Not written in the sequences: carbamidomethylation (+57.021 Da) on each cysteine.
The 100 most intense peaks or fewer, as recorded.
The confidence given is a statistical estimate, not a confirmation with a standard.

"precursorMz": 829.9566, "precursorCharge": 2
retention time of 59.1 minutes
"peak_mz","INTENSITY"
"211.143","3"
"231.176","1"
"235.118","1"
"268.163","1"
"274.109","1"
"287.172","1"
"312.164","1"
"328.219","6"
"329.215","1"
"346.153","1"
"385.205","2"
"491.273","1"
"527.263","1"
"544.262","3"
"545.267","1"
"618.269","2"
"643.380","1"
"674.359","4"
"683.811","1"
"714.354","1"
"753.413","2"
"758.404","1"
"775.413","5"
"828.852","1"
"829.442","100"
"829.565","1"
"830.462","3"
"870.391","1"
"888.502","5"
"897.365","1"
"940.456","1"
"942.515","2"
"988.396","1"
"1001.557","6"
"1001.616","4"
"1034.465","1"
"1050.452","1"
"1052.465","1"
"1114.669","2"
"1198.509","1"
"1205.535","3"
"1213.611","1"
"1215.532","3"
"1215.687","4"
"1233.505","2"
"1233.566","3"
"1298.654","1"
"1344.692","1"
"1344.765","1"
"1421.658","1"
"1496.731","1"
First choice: SVAGETILITGAGSGIGR
Confidence in the match: probable, 90%
Other possibilities: none in contention
Modifications: none | Calculated monoisotopic mass: 1657.8999 Da | Mass error: -0.8 ppm | Backbone bonds with an ion: 5 of 17 | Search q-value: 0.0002
What each peak is:
674.359 y8
753.413 b8-H2O
775.413 y9
888.502 y10
1114.669 y12
1344.765 y14

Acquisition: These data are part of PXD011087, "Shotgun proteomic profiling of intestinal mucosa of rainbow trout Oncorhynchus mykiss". The origin of the sample is Oncorhynchus mykiss. Experimental condition: material: posterior intestinal mucosa; treatment: Yersinia ruckeri biotype 2 (A7959-11) bath exposure; time: 3 days post exposure; extract: FASP tryptic digest. Proteins were proteolysed with trypsin. Acquisition instrument: TripleTOF 5600.